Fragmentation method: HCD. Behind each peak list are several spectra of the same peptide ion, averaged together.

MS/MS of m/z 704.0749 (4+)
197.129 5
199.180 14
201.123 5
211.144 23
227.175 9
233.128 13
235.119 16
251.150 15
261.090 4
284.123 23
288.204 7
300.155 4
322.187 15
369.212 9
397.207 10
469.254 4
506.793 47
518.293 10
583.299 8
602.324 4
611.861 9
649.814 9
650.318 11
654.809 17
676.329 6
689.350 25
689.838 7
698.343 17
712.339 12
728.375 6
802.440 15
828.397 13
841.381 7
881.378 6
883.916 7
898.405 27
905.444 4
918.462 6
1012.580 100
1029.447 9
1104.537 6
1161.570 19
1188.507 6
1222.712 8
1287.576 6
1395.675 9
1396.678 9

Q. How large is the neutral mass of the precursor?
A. 2812.270 Da, obtained as 4 × (m/z − 1.00728).

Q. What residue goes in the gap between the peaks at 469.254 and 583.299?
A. That is a gap of 114.045, so it matches asparagine (N) (residue mass 114.043).

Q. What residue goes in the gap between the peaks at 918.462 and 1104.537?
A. With a residue mass of 186.079, tryptophan (W) matches the gap of 186.075.

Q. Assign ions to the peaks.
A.
518.293	y5
918.462	y8 +DVW
1104.537	y9 +W
1161.570	y10 +G
649.814	y11++ +H
1395.675	y12 +P
698.343	y12++
828.397	y14++ +PY
251.150	b2 +IH
322.187	b3 +A
469.254	b4 +F
583.299	b5 +N
712.339	b6 +E
841.381	b7 +E
898.405	b8 +G
1029.447	b9 +M
689.838	y12-NH3++
883.916	y15-H2O++
881.378	b8-NH3
650.318	y11++ isotope
1396.678	y12 isotope

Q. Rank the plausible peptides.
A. IHAFNEEGMEPYPHGWDVWSNGIK (almost certain, 99%)

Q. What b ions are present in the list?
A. b2, b3, b4, b5, b6, b7, b8 and b9.

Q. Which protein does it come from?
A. Trifunctional NAD biosynthesis/regulator protein NadR (nadR, P27278), residues 139 to 162.

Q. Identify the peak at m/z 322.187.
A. m/z 322.187 is due to b3, that is, the first 3 residues (IHA), charge 1+.

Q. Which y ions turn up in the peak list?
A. y5, y8, y9, y10, y11, y12 and y14.